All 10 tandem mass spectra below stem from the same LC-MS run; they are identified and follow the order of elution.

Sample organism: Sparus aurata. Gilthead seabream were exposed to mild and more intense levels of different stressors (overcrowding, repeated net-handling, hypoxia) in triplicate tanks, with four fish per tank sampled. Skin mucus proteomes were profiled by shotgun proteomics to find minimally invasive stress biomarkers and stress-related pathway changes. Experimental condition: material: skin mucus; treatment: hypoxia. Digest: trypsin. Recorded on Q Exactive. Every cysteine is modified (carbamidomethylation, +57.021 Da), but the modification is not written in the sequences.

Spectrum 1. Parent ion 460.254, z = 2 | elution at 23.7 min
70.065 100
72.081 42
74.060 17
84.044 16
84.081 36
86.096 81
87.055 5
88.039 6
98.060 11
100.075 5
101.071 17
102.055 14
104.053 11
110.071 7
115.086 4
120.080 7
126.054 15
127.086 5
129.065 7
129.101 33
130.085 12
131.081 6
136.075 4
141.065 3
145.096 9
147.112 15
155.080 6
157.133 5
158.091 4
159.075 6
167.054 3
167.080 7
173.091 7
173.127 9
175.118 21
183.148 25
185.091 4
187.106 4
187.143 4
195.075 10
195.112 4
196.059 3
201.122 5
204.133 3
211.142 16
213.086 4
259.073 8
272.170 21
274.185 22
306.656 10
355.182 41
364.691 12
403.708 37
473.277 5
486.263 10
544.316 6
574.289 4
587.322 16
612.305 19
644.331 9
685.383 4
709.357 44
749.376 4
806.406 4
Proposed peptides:
- IPPPNEPR (confidence 0.95)
Mods: none
Chemical formula: C41H66N12O12
Calculated monoisotopic mass: 918.4923 Da
Assignments: 175.118 y1; 272.170 y2; 612.305 y5; 306.656 y5^2; 709.357 y6; 355.182 y6^2; 806.406 y7; 403.708 y7^2; 211.142 b2; 158.091 y1-NH3; 183.148 a2; 195.112 int PP; 70.065 Imm-P; 84.044 Imm-E-H2O; 86.096 Imm-L/I; 87.055 Imm-N; 102.055 Imm-E

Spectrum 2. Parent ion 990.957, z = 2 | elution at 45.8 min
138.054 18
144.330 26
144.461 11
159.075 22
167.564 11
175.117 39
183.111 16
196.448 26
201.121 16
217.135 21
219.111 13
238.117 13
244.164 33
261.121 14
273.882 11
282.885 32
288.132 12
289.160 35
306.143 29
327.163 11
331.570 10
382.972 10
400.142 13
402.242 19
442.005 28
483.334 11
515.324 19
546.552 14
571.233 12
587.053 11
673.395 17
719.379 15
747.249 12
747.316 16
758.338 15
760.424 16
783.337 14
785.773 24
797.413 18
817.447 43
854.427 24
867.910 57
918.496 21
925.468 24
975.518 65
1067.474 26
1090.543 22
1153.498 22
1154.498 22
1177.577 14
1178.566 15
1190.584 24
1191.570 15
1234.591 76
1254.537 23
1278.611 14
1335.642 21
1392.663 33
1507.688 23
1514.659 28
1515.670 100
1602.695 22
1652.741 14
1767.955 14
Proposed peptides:
- VTEGSDGTGSDGTGSGTLLNR (confidence 0.99)
Mods: none
Chemical formula: C77H129N25O36
Calculated monoisotopic mass: 1979.9032 Da
Assignments: 175.117 y1; 289.160 y2; 402.242 y3; 515.324 y4; 673.395 y6; 760.424 y7; 817.447 y8; 918.496 y9; 975.518 y10; 1090.543 y11; 1177.577 y12; 1234.591 y13; 1335.642 y14; 1392.663 y15; 1507.688 y16; 201.121 b2; 747.316 b8; 183.111 b2-H2O; 571.233 b6-H2O

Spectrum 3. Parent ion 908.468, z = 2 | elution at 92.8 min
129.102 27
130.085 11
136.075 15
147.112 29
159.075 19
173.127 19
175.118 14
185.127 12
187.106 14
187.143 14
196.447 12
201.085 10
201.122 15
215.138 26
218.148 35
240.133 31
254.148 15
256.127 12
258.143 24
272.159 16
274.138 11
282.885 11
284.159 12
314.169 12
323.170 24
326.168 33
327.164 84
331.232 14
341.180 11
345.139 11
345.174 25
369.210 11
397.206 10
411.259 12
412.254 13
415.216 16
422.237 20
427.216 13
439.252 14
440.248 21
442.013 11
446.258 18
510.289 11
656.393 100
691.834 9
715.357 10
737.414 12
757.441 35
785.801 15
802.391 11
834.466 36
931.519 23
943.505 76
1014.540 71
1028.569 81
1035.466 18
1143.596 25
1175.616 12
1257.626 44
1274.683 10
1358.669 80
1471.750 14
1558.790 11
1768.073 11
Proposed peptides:
- ASVSITNEAGETPLDIAK (confidence 0.99)
Mods: none
Chemical formula: C77H130N20O30
Calculated monoisotopic mass: 1814.9262 Da
Assignments: 147.112 y1; 218.148 y2; 331.232 y3; 446.258 y4; 656.393 y6; 757.441 y7; 943.505 y9; 1014.540 y10; 1257.626 y12; 1358.669 y13; 1471.750 y14; 1558.790 y15; 159.075 b2; 258.143 b3; 345.174 b4; 802.391 b8; 129.102 y1-H2O; 130.085 y1-NH3; 201.122 y2-NH3; 240.133 b3-H2O; 327.164 b4-H2O; 440.248 b5-H2O; 185.127 int IA; 187.106 int SV; 187.143 int IT-CO; 201.085 int EA; 215.138 int IT; 256.127 int SVS-H2O; 274.138 int SVS; 326.168 int PLD; 345.139 int TNE; 427.216 int TPLD; 439.252 int PLDI; 510.289 int PLDIA

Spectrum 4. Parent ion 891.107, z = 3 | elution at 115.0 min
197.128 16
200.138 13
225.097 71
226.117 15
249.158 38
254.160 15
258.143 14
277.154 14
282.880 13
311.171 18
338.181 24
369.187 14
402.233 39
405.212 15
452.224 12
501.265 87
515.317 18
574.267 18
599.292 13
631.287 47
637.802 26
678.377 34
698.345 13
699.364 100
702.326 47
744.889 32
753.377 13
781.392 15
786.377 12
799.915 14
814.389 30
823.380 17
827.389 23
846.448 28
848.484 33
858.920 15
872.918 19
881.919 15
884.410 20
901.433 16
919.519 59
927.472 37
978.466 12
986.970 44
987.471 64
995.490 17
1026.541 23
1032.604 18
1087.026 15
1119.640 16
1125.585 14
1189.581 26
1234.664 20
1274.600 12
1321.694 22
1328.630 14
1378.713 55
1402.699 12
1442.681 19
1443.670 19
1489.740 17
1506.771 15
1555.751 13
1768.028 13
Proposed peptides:
- RPDLSEEGKFDGWQVLDPTPQEK (confidence 0.99)
Mods: none
Chemical formula: C118H179N31O40
Calculated monoisotopic mass: 2670.2926 Da
Assignments: 501.265 y4; 699.364 y6; 814.389 y7; 927.472 y8; 1026.541 y9; 987.471 y17^2; 254.160 b2; 369.187 b3; 698.345 b6; 827.389 b7; 884.410 b8; 1274.600 b11; 637.802 b11^2; 823.380 b14^2; 872.918 b15^2; 986.970 b17^2; 258.143 y2-H2O; 978.466 b17-NH3^2; 1189.581 b21-H2O^2

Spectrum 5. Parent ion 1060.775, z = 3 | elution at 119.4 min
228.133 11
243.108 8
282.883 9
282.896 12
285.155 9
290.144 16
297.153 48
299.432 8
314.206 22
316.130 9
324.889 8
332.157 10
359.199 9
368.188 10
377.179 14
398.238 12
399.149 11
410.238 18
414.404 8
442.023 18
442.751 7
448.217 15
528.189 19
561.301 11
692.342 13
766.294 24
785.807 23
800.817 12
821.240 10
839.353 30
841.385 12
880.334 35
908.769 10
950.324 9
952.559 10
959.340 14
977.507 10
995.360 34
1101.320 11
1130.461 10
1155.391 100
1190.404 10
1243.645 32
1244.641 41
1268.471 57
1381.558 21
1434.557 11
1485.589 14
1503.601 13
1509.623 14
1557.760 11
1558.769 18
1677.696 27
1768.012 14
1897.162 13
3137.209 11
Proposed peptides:
- SILPDGEECEAACAPAQLICDNGCCVDR (confidence 0.90)
Mods: only the fixed ones
Chemical formula: C125H202N38O49S5
Calculated monoisotopic mass: 3179.3086 Da
Assignments: 290.144 y2; 766.294 y6; 880.334 y7; 995.360 y8; 1155.391 y9; 1268.471 y10; 1381.558 y11; 1509.623 y12; 1677.696 y14; 839.353 y14^2; 314.206 b3; 841.385 b8; 1130.461 b10; 1503.601 b14; 1485.589 b14-H2O; 297.153 int PAQ; 368.188 int APAQ; 399.149 int PDGE; 410.238 int PAQL; 528.189 int PDGEE

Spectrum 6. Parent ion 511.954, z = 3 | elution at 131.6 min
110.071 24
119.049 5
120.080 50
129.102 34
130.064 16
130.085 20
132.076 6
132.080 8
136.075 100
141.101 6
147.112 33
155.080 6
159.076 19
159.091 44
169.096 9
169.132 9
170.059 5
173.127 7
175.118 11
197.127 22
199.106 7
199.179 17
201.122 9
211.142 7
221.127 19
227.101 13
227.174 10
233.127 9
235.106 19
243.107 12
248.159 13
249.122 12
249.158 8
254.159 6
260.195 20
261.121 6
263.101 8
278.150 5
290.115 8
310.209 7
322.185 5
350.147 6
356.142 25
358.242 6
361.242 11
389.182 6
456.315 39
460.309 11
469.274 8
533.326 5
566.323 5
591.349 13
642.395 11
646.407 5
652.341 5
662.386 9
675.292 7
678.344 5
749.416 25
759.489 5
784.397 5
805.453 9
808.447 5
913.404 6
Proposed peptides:
- LLNQPYYWPVIK (confidence 0.99)
Mods: none
Chemical formula: C77H112N16O17
Calculated monoisotopic mass: 1532.8391 Da
Assignments: 147.112 y1; 260.195 y2; 456.315 y4; 642.395 y5; 805.453 y6; 227.174 b2; 469.274 b4; 566.323 b5; 129.102 y1-H2O; 130.085 y1-NH3; 199.179 a2; 310.209 int PVI; 389.182 int QPY; 136.075 Imm-Y; 159.091 Imm-W
Likely interfering peptide: TFAPEEISAMVLTK (3+, m/z 512.94): 248.159 y2; 249.122 b2; 361.242 y3; 460.309 y4; 591.349 y5; 662.386 y6; 675.292 b6; 749.416 y7

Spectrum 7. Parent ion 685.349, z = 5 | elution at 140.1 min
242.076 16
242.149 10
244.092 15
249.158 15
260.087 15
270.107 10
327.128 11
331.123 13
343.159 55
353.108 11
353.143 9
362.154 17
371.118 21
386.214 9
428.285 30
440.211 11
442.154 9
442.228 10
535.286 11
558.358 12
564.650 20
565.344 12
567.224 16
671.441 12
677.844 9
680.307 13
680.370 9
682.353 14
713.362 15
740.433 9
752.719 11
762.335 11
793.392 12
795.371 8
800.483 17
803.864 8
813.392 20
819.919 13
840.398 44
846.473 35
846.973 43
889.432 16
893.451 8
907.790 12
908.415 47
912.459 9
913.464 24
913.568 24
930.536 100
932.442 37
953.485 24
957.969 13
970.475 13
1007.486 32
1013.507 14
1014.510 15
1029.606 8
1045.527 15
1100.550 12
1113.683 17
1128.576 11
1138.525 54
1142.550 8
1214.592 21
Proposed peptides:
- LLQDSGAPDGTINIIHGQHAAVNFICDHPAIK (confidence 0.90)
Mods: only the fixed ones
Chemical formula: C150H236N44O46S
Calculated monoisotopic mass: 3421.7201 Da
Assignments: 428.285 y4; 565.344 y5; 680.370 y6; 840.398 y7; 953.485 y8; 1100.550 y9; 1214.592 y10; 889.432 y16^2; 957.969 y17^2; 1014.510 y18^2; 913.464 y25^3
Likely interfering peptide: MVMVDLLCEMK (2+, m/z 684.82): 362.154 b3; 567.224 y4; 680.307 y5; 793.392 y6; 908.415 y7; 1007.486 y8; 1138.525 y9

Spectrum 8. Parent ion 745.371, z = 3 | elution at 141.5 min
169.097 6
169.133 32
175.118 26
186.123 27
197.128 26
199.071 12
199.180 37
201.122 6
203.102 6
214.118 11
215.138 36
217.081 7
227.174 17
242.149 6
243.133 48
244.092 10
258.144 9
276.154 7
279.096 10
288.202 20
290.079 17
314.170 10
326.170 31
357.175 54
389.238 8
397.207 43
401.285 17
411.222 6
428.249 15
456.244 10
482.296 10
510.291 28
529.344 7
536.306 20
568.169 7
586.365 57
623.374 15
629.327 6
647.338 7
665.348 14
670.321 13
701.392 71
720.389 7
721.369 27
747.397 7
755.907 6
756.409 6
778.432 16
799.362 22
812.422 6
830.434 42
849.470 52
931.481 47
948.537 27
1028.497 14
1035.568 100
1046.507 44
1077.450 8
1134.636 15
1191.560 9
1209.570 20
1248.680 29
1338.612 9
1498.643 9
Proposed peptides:
- LLPVEALCEYDTEDGQILR (confidence 0.99)
Mods: only the fixed ones
Chemical formula: C97H156N24O34S
Calculated monoisotopic mass: 2233.0936 Da
Assignments: 175.118 y1; 288.202 y2; 401.285 y3; 529.344 y4; 586.365 y5; 701.392 y6; 830.434 y7; 931.481 y8; 1046.507 y9; 1209.570 y10; 1338.612 y11; 1498.643 y12; 227.174 b2; 623.374 b6; 812.422 y7-H2O; 1028.497 y9-H2O; 1191.560 y10-H2O; 199.180 a2; 314.170 int EAL; 326.170 int PVE; 397.207 int PVEA; 510.291 int PVEAL; 568.169 int CEYD; 670.321 int PVEALC

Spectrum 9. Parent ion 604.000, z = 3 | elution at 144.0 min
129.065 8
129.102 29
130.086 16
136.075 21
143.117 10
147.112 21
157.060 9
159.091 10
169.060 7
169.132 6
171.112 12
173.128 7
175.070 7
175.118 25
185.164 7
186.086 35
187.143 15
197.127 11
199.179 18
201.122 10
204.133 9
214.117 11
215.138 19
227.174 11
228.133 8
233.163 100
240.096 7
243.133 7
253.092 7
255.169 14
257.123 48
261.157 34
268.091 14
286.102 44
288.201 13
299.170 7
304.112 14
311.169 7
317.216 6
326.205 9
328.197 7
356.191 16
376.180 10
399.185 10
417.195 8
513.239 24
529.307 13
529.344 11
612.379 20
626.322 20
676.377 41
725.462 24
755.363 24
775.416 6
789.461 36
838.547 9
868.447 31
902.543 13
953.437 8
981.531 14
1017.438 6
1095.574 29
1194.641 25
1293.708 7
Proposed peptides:
- FLGQAVVNLLELHDNK (confidence 0.99)
Mods: none
Chemical formula: C82H132N22O24
Calculated monoisotopic mass: 1808.9785 Da
Assignments: 147.112 y1; 376.180 y3; 513.239 y4; 257.123 y4^2; 626.322 y5; 755.363 y6; 868.447 y7; 981.531 y8; 1095.574 y9; 1194.641 y10; 1293.708 y11; 261.157 b2; 775.416 b14^2; 129.102 y1-H2O; 130.086 y1-NH3; 233.163 a2; 299.170 int LGQ; 356.191 int GQAV

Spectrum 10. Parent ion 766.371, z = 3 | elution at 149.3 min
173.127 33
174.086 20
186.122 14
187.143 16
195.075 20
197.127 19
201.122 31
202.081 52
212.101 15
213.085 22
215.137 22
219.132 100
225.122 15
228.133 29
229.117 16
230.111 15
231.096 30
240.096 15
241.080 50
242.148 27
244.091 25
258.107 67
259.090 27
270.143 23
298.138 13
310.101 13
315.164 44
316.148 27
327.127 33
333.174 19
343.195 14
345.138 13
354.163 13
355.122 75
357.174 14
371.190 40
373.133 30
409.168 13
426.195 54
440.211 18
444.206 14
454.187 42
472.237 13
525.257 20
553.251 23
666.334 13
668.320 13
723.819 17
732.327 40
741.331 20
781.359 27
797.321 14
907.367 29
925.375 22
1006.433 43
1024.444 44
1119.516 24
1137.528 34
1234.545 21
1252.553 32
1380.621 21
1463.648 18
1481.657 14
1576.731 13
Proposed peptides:
- EENVGMHQVLDQTLQELNSL (confidence 0.99)
Mods: none
Chemical formula: C96H157N27O36S
Calculated monoisotopic mass: 2296.1005 Da
Assignments: 219.132 y2; 333.174 y3; 259.090 b2; 373.133 b3; 797.321 b7; 925.375 b8; 1024.444 b9; 1137.528 b10; 1252.553 b11; 1380.621 b12; 1481.657 b13; 741.331 b13^2; 201.122 y2-H2O; 315.164 y3-H2O; 316.148 y3-NH3; 241.080 b2-H2O; 355.122 b3-H2O; 454.187 b4-H2O; 907.367 b8-H2O; 1006.433 b9-H2O; 1119.516 b10-H2O; 1234.545 b11-H2O; 1463.648 b13-H2O; 732.327 b13-H2O^2; 1576.731 b14-H2O; 231.096 a2; 345.138 a3; 174.086 int NS-CO; 187.143 int TL-CO; 197.127 int TL-H2O; 202.081 int NS; 212.101 int QT-H2O; 215.137 int TL; 228.133 int QV; 229.117 int LD; 230.111 int QT; 240.096 int QE-H2O; 242.148 int LQ; 244.091 int EN; 258.107 int QE; 343.195 int QTL; 357.174 int LDQ; 371.190 int LQE; 444.206 int ELNS; 472.237 int TLQE